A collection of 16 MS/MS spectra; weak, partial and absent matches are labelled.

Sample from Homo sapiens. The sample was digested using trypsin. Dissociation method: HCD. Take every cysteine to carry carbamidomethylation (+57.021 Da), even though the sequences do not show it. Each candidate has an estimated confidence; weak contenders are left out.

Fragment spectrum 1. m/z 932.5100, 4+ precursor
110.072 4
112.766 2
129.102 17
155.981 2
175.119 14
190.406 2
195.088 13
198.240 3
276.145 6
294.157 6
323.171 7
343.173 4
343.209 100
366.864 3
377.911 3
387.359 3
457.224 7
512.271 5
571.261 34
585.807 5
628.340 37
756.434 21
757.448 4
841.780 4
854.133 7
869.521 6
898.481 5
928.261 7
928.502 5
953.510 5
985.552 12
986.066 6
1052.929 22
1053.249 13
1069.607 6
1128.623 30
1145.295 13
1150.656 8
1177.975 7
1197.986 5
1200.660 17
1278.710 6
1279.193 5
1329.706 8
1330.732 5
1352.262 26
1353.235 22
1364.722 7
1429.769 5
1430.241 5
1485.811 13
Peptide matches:
1) HGVYNPNKIFGVTTLDIVRANTFVAELKGLDPAR picked at isotope +1 (90%)
Modified residues: none; Molecular formula: C169H269N47O48; Precursor neutral mass: 3726.011 Da (M+1 peak)
Assigned peaks: 175.12 y1 | 343.21 y3 | 628.34 y6 | 756.43 y7 | 869.52 y8 | 1069.61 y10 | 985.55 y18^2 | 1200.66 y22^2 | 1278.71 y24^2 | 1352.26 y25^2 | 1177.98 y32^3 | 195.09 b2 | 294.16 b3 | 457.22 b4 | 571.26 b5 | 512.27 b9^2 | 585.81 b10^2 | 1364.72 b25^2 | 1485.81 b27^2 | 1128.62 b31^3 | 1150.66 y11-18 | 276.15 b3-18 | 110.07 imm H

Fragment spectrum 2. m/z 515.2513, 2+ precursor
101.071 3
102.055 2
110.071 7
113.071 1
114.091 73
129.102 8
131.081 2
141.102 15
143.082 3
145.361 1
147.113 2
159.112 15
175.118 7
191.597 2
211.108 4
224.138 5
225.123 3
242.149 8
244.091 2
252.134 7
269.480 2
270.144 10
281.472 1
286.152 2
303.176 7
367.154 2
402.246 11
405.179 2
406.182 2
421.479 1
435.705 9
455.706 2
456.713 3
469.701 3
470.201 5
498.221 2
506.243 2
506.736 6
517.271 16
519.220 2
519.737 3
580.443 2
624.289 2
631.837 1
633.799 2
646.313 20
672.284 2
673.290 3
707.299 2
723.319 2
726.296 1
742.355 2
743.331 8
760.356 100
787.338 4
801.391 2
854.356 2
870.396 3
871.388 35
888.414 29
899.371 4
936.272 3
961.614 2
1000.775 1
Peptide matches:
1) [Acetyl]-VQNEDVQR (99%)
Modified residues: acetylation on the N-terminus; Molecular formula: C41H68N14O17; Precursor neutral mass: 1028.488 Da
Assigned peaks: 175.12 y1 | 303.18 y2 | 402.25 y3 | 517.27 y4 | 646.31 y5 | 760.36 y6 | 888.41 y7 | 270.14 b2 | 286.15 y2-17 | 743.33 y6-17 | 870.40 y7-18 | 871.39 y7-17 | 435.71 y7-18^2 | 252.13 b2-18 | 114.09 a1 | 242.15 a2 | 506.24 parent-18^2 | 506.74 parent-17^2 | 244.09 int(NE) | 101.07 imm Q | 102.06 imm E

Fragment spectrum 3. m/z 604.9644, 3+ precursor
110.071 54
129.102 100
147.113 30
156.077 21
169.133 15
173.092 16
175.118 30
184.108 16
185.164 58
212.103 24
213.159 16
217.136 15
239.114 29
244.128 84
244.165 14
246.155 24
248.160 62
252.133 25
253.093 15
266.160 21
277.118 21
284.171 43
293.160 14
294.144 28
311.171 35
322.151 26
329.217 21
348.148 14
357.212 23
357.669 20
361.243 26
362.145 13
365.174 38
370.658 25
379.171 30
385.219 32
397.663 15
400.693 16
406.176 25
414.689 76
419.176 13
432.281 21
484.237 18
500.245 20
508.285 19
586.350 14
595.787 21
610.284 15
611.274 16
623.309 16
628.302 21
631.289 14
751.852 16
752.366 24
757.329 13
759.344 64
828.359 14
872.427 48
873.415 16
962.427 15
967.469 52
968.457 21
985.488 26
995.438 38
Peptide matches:
1) NPVHN[Deamidated]GHALLMQDTHK (99%)
Modified residues: deamidation on N5; Molecular formula: C77H121N25O24S; Precursor neutral mass: 1811.871 Da
Assigned peaks: 147.11 y1 | 284.17 y2 | 385.22 y3 | 500.25 y4 | 628.30 y5 | 759.34 y6 | 872.43 y7 | 212.10 b2 | 311.17 b3 | 757.33 b7 | 379.17 b7^2 | 414.69 b8^2 | 129.10 y1-18 | 266.16 y2-18 | 611.27 y5-17 | 293.16 b3-18 | 294.14 b3-17 | 370.66 b7-17^2 | 406.18 b8-17^2 | 184.11 a2 | 110.07 imm H

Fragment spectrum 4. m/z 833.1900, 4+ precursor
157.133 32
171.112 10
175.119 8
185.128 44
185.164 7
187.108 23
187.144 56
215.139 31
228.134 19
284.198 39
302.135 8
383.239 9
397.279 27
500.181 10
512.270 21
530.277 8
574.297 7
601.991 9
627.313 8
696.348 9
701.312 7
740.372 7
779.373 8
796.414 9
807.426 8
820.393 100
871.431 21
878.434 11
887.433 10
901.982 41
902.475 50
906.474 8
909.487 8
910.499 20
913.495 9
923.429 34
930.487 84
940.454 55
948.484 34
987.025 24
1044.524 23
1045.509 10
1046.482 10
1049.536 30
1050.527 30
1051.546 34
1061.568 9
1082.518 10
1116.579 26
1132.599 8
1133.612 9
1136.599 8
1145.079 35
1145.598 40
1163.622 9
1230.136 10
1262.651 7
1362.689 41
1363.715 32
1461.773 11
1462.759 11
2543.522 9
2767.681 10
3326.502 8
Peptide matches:
1) TITDVIN[Deamidated]IGIGGSDLGPLMVTEALKPYSSGGPR (65%)
2) TITDVINIGIGGSDLGPLMVTEALKPYSSGGPR picked at isotope +1 (35%)
Deamidation and a 13C precursor both add about 1 Da.
Precursor neutral mass: 3328.731 Da
Assigned peaks (best match): 175.12 y1 | 820.39 y8 | 948.48 y9 | 1061.57 y10 | 1132.60 y11 | 1362.69 y13 | 1461.77 y14 | 901.98 y17^2 | 930.49 y18^2 | 987.03 y19^2 | 1044.52 y20^2 | 1116.58 y22^2 | 1145.08 y23^2 | 1230.14 y25^2 | 215.14 b2 | 530.28 b5 | 512.27 b5-18 | 740.37 b7-18 | 910.50 b9-18 | 187.14 a2 | 157.13 int(AL-28) | 171.11 int(IG) | 185.13 int(AL) | 228.13 int(GIG) | 284.20 int(IGI) | 302.14 int(TEA) | 1133.61 y11 M+1

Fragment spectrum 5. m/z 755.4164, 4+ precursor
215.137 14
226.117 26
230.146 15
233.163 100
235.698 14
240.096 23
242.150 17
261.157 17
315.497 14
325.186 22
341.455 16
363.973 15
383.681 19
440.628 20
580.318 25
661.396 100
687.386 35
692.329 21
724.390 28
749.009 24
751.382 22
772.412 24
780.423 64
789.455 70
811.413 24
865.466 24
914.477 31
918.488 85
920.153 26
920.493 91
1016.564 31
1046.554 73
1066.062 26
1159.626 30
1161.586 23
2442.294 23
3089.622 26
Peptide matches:
1) FLEQQNKVLETKWTLLQEQGTKTVR picked at isotope +1 (85%)
2) other (15%)
Modified residues: none; Molecular formula: C135H221N37O41; Precursor neutral mass: 3017.636 Da (M+1 peak)
Assigned peaks: 661.40 y6 | 789.46 y7 | 918.49 y8 | 1046.55 y9 | 1159.63 y10 | 580.32 y10^2 | 687.39 y12^2 | 780.42 y13^2 | 261.16 b2 | 772.41 y7-17 | 233.16 a2 | 215.14 int(TL) | 230.15 int(TK) | 242.15 int(LQ)

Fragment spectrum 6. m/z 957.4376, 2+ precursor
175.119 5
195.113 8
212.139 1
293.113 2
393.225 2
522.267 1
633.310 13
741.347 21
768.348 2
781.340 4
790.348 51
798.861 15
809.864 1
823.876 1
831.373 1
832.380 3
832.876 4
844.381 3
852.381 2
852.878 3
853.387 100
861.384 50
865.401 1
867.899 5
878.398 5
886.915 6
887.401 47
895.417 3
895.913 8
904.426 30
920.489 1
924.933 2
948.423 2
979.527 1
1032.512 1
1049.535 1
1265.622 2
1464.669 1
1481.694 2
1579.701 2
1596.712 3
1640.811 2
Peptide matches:
1) [Acetyl]-M[Oxidation]KDTDSEEEIREAFR (90%)
Modified residues: acetylation on the N-terminus and oxidation on M1; Molecular formula: C78H124N22O32S; Precursor neutral mass: 1912.861 Da
Assigned peaks: 175.12 y1 | 393.23 y3 | 522.27 y4 | 920.49 y7 | 1049.54 y8 | 1265.62 y10 | 633.31 y10^2 | 1481.69 y12 | 741.35 y12^2 | 1596.71 y13 | 798.86 y13^2 | 1032.51 y8-17 | 1464.67 y12-17 | 1579.70 y13-17 | 790.35 y13-17^2 | 948.42 parent-18^2

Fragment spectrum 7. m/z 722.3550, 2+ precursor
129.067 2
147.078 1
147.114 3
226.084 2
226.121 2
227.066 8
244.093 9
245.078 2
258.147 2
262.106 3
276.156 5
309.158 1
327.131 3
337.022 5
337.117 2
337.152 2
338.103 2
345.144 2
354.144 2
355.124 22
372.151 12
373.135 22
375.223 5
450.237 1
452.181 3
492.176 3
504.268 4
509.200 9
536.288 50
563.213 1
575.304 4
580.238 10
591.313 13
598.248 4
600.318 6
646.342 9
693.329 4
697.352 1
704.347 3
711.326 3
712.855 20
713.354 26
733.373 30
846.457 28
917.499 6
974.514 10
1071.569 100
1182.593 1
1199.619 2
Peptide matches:
1) Q[Deamidated]DQPGALSAAEVEK (70%)
2) QDQPGALSAAEVEK picked at isotope +1 (25%)
Deamidation and a 13C precursor both add about 1 Da.
Precursor neutral mass: 1442.695 Da
Assigned peaks (best match): 147.11 y1 | 276.16 y2 | 375.22 y3 | 504.27 y4 | 575.30 y5 | 646.34 y6 | 733.37 y7 | 846.46 y8 | 917.50 y9 | 974.51 y10 | 1071.57 y11 | 536.29 y11^2 | 1199.62 y12 | 600.32 y12^2 | 245.08 b2 | 373.14 b3 | 598.25 b6 | 711.33 b7 | 258.15 y2-18 | 1182.59 y12-17 | 591.31 y12-18^2 | 227.07 b2-18 | 355.12 b3-18 | 452.18 b4-18 | 509.20 b5-18 | 580.24 b6-18 | 345.14 a3 | 713.35 parent-18^2 | 129.07 int(GA) | 244.09 int(DQ)

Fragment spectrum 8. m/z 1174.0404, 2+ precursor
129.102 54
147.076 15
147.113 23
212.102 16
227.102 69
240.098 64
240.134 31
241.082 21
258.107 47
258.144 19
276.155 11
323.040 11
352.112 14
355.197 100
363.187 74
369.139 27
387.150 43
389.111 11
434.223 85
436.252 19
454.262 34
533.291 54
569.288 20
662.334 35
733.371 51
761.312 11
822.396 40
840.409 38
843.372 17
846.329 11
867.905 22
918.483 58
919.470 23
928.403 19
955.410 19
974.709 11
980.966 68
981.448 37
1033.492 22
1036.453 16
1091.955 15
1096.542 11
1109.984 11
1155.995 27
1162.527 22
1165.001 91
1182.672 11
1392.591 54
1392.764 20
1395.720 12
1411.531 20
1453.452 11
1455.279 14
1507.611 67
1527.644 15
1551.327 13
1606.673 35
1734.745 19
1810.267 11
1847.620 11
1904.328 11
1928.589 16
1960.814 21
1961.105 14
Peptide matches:
1) EQEPEKVDTEEDGKAEVASEK (99%)
Modified residues: none; Molecular formula: C96H155N25O43; Precursor neutral mass: 2346.066 Da
Assigned peaks: 147.11 y1 | 276.16 y2 | 363.19 y3 | 434.22 y4 | 533.29 y5 | 662.33 y6 | 733.37 y7 | 918.48 y9 | 980.97 y18^2 | 258.11 b2 | 387.15 b3 | 840.41 b7 | 843.37 b15^2 | 129.10 y1-18 | 258.14 y2-18 | 240.10 b2-18 | 241.08 b2-17 | 369.14 b3-18 | 822.40 b7-18 | 227.10 int(EP) | 355.20 int(PEK) | 454.26 int(PEKV) | 569.29 int(PEKVD)

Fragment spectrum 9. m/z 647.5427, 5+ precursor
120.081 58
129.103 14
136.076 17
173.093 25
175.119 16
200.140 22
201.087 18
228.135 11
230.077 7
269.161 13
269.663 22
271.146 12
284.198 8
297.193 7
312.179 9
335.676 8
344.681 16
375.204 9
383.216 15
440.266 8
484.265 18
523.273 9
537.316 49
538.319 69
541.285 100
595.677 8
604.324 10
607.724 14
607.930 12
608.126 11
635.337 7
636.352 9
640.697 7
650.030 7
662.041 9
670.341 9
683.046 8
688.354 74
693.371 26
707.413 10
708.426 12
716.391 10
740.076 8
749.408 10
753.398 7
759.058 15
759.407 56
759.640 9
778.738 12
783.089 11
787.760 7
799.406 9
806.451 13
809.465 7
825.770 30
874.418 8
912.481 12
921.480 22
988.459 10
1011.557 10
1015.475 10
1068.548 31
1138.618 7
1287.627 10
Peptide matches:
1) AEPAKIEAFRASLSKLGDVYVNDAFGTAHR (90%)
Modified residues: none; Molecular formula: C144H225N41O44; Precursor neutral mass: 3232.677 Da
Assigned peaks: 175.12 y1 | 312.18 y2 | 383.22 y3 | 484.27 y4 | 541.29 y5 | 271.15 y5^2 | 688.35 y6 | 344.68 y6^2 | 874.42 y8 | 988.46 y9 | 201.09 b2 | 662.04 b19^3 | 716.39 b20^3 | 749.41 b21^3 | 825.77 b23^3 | 523.27 y5-18 | 670.34 y6-18 | 335.68 y6-18^2 | 173.09 a2 | 200.14 int(AK) | 230.08 int(ND) | 297.19 int(PAK) | 120.08 imm F | 136.08 imm Y

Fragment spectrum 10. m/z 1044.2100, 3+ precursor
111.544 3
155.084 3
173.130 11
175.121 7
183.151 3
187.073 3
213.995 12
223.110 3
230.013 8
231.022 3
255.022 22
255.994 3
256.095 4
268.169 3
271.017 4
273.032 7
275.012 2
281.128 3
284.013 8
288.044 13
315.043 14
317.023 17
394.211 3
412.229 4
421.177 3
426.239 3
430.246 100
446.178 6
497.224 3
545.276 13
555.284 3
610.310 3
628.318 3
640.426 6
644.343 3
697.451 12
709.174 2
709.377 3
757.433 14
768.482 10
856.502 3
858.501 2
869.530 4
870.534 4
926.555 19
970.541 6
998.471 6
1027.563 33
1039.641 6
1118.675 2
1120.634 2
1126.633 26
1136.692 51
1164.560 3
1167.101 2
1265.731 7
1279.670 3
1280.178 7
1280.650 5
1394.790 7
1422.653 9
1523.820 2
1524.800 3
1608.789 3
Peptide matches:
1) AQEQRLGIRISMSHEEEPLGTAGPLALAR (90%)
Modified residues: none; Molecular formula: C133H224N42O43S; Precursor neutral mass: 3129.608 Da
Assigned peaks: 175.12 y1 | 640.43 y6 | 697.45 y7 | 768.48 y8 | 869.53 y9 | 926.56 y10 | 1039.64 y11 | 1136.69 y12 | 1265.73 y13 | 1394.79 y14 | 1523.82 y15 | 1118.68 y12-18 | 709.38 b6-17 | 268.17 int(PLG) | 870.53 y9 M+1

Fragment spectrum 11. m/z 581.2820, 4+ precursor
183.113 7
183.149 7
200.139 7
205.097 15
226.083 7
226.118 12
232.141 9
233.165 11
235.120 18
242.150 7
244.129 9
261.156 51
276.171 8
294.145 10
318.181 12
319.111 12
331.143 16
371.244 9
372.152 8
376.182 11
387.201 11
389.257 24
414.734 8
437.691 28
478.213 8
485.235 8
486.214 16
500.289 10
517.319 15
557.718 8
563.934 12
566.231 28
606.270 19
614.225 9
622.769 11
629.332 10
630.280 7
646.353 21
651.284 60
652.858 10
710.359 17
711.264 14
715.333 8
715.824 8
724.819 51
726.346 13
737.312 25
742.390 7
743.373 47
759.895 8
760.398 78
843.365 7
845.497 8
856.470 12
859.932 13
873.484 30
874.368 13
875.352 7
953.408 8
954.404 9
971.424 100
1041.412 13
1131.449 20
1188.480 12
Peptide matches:
1) KFIQENIFGICPHMTEDNK picked at isotope +1 (90%)
Modified residues: only the fixed ones; Molecular formula: C102H157N27O31S2; Precursor neutral mass: 2321.099 Da (M+1 peak)
Assigned peaks: 261.16 y2 | 376.18 y3 | 606.27 y5 | 737.31 y6 | 874.37 y7 | 437.69 y7^2 | 971.42 y8 | 486.21 y8^2 | 1131.45 y9 | 566.23 y9^2 | 622.77 y10^2 | 651.28 y11^2 | 724.82 y12^2 | 276.17 b2 | 389.26 b3 | 517.32 b4 | 646.35 b5 | 760.40 b6 | 873.48 b7 | 244.13 y2-17 | 953.41 y8-18 | 954.40 y8-17 | 557.72 y9-17^2 | 715.82 y12-18^2 | 371.24 b3-18 | 500.29 b4-17 | 629.33 b5-17 | 742.39 b6-18 | 743.37 b6-17 | 856.47 b7-17 | 205.10 int(FG) | 235.12 int(PH) | 242.15 int(IQ) | 318.18 int(IFG) | 331.14 int(GIC) | 372.15 int(QEN) | 478.21 int(FGIC) | 485.24 int(IQEN)

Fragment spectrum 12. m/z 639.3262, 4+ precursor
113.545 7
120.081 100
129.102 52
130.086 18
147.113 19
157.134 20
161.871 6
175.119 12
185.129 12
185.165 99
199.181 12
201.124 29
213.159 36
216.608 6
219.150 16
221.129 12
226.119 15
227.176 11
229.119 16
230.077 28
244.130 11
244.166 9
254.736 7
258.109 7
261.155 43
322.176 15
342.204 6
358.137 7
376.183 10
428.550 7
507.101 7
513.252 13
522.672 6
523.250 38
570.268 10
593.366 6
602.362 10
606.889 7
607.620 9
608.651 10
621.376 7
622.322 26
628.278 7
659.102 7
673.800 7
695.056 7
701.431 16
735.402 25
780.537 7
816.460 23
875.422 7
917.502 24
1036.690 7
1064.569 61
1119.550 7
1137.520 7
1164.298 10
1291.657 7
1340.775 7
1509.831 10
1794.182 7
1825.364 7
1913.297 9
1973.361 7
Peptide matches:
1) N[Deamidated]NIDKLEGDHQLIQEALVFDNK (55%)
2) NN[Deamidated]IDKLEGDHQLIQEALVFDNK (30%)
Same sequence; the site is what is uncertain.
Precursor neutral mass: 2553.276 Da
Assigned peaks (best match): 147.11 y1 | 261.16 y2 | 376.18 y3 | 523.25 y4 | 622.32 y5 | 735.40 y6 | 230.08 b2 | 1137.52 b10 | 129.10 y1-18 | 130.09 y1-17 | 244.13 y2-17 | 120.08 imm F

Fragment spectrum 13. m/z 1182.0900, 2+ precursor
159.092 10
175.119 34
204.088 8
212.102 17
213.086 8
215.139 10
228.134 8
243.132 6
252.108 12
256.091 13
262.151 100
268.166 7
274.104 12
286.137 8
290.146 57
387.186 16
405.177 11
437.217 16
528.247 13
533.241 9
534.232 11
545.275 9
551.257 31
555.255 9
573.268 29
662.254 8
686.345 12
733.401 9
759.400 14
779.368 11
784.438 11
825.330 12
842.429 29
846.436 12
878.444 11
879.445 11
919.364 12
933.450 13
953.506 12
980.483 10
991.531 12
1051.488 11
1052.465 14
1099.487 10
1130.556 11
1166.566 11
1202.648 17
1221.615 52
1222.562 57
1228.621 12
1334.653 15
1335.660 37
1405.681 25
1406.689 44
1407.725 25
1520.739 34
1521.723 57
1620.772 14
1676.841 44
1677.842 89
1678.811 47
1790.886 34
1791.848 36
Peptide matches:
1) GSELWLGVDALGLNIYEQN[Deamidated]DR (90%)
Modified residues: deamidation on N19; Molecular formula: C104H159N27O36; Precursor neutral mass: 2362.165 Da
Assigned peaks: 175.12 y1 | 290.15 y2 | 405.18 y3 | 533.24 y4 | 825.33 y6 | 1052.47 y8 | 1222.56 y10 | 1335.66 y11 | 1406.69 y12 | 1521.72 y13 | 1620.77 y14 | 1790.89 y16 | 274.10 b3 | 387.19 b4 | 573.27 b5 | 686.35 b6 | 842.43 b8 | 980.48 y17-17^2 | 256.09 b3-18 | 555.26 b5-18 | 1407.73 b14-18 | 545.28 a5 | 159.09 imm W

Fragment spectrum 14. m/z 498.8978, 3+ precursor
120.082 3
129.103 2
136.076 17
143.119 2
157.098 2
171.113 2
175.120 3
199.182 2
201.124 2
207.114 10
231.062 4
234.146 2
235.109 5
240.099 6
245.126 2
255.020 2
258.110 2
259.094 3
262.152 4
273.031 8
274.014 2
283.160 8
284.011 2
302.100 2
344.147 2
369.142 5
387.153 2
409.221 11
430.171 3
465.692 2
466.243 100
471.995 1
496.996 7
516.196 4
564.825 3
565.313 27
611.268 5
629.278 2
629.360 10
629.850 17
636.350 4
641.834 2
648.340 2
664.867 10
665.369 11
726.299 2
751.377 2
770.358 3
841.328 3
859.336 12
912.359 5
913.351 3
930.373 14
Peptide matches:
1) EQEELN[Deamidated]DAVGFSR (99%)
Modified residues: deamidation on N6; Molecular formula: C62H95N17O26; Precursor neutral mass: 1493.672 Da
Assigned peaks: 175.12 y1 | 262.15 y2 | 409.22 y3 | 466.24 y4 | 565.31 y5 | 283.16 y5^2 | 636.35 y6 | 751.38 y7 | 258.11 b2 | 387.15 b3 | 516.20 b4 | 629.28 b5 | 859.34 b7 | 930.37 b8 | 245.13 y2-17 | 240.10 b2-18 | 369.14 b3-18 | 611.27 b5-18 | 726.30 b6-18 | 841.33 b7-18 | 912.36 b8-18 | 913.35 b8-17 | 129.10 int(VG-28) | 143.12 int(AV-28) | 157.10 int(VG) | 171.11 int(AV) | 207.11 int(FS-28) | 231.06 int(N[Deamidated]D) | 235.11 int(FS) | 259.09 int(EE) | 302.10 int(N[Deamidated]DA) | 344.15 int(LN[Deamidated]D) | 120.08 imm F

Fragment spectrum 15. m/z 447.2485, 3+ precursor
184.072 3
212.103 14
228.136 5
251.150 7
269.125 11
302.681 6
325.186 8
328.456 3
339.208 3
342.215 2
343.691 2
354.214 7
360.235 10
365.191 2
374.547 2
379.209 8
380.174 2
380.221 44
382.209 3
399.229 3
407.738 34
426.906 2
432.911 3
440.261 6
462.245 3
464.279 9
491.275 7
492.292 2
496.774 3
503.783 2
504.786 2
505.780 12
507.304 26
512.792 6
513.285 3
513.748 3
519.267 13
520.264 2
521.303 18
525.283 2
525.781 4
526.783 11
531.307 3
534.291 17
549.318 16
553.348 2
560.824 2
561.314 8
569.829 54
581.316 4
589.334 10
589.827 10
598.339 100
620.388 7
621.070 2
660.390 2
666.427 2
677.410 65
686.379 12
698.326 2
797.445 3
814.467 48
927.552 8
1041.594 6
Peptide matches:
1) [Carbamyl]-TGPNLHGLFGRK (99%)
Modified residues: carbamylation on the N-terminus; Molecular formula: C59H94N20O16; Precursor neutral mass: 1338.724 Da
Assigned peaks: 360.24 y3 | 507.30 y4 | 620.39 y5 | 677.41 y6 | 339.21 y6^2 | 814.47 y7 | 407.74 y7^2 | 927.55 y8 | 464.28 y8^2 | 1041.59 y9 | 521.30 y9^2 | 569.83 y10^2 | 380.22 y10^3 | 598.34 y11^2 | 399.23 y11^3 | 519.27 b10^2 | 797.45 y7-17 | 512.79 y9-17^2 | 561.31 y10-17^2 | 589.83 y11-17^2 | 184.07 b2-18 | 212.10 int(PN) | 228.14 int(NL) | 251.15 int(LH) | 269.13 int(GPN) | 325.19 int(PNL) | 365.19 int(NLH) | 382.21 int(GPNL) | 462.25 int(PNLH)

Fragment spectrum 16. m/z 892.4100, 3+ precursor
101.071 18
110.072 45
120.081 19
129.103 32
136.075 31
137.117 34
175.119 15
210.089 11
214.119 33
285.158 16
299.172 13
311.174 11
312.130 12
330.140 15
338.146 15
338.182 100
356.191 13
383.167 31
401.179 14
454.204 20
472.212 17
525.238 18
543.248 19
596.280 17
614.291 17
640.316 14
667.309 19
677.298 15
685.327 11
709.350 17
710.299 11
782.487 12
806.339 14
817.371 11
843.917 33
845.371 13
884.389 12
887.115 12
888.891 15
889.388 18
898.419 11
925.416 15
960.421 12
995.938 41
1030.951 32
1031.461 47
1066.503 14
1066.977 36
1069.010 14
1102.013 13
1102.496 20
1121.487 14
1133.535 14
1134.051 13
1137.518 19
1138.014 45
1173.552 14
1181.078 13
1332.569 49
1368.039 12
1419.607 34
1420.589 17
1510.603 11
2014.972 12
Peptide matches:
1) GGGSAAAAAAAAASGGGVSPDN[Deamidated]SIEHSDYR (90%)
Modified residues: deamidation on N22; Molecular formula: C108H167N35O45; Precursor neutral mass: 2674.208 Da
Assigned peaks: 175.12 y1 | 338.18 y2 | 677.30 y5 | 806.34 y6 | 1121.49 y9 | 1420.59 y12 | 817.37 y15^2 | 889.39 y17^2 | 960.42 y19^2 | 995.94 y20^2 | 1031.46 y21^2 | 1066.98 y22^2 | 1102.50 y23^2 | 1138.01 y24^2 | 1173.55 y25^2 | 330.14 b5 | 401.18 b6 | 472.21 b7 | 543.25 b8 | 614.29 b9 | 685.33 b10 | 312.13 b5-18 | 383.17 b6-18 | 454.20 b7-18 | 525.24 b8-18 | 596.28 b9-18 | 667.31 b10-18 | 214.12 int(AAA) | 285.16 int(AAAA) | 110.07 imm H | 136.08 imm Y